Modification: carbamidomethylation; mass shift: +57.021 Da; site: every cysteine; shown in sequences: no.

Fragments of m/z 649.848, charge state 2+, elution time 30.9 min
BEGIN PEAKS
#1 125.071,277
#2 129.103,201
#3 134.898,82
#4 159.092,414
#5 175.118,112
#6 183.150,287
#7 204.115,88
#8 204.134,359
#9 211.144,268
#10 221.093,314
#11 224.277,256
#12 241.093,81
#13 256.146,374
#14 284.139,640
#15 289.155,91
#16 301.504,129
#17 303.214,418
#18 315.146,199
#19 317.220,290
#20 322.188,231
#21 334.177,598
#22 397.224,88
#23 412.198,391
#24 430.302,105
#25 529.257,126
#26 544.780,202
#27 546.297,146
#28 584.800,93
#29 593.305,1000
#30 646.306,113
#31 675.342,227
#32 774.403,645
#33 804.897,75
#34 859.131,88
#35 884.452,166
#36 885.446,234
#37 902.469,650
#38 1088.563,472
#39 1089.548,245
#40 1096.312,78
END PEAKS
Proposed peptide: IPWQVEQDRK 0.99
PTMs: none | Calculated mass: 1297.6779 Da | Share of listed intensity explained: 54% | Bonds covered: 6 of 9 | Order not fixed by the main ion series: Q4-V5, Q7-D8, R9-K10
Peak identities:
| m/z | ion |
|---|---|
| 593.305 | y(9) 2+ |
| 902.469 | y(7) |
| 284.139 | int. PW |
| 303.214 | y(2) |
| 159.092 | W immonium |
| 412.198 | int. PWQ |
| 256.146 | int. PW-CO |
| 183.150 | a(2) |
| 211.144 | b(2) |
| 885.446 | y(7)-NH3 |
| 675.342 | y(5) |
| 544.780 | y(8) 2+ |
| 129.103 | y(1)-H2O |
| 315.146 | int. WQ |
| 884.452 | y(7)-H2O |
| 546.297 | y(4) |
| 397.224 | b(3) |

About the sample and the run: The sample was obtained from Streptomyces peucetius subsp. caesius. Digestion enzyme: trypsin. MS/MS on Q Exactive HF, fragmentation by HCD.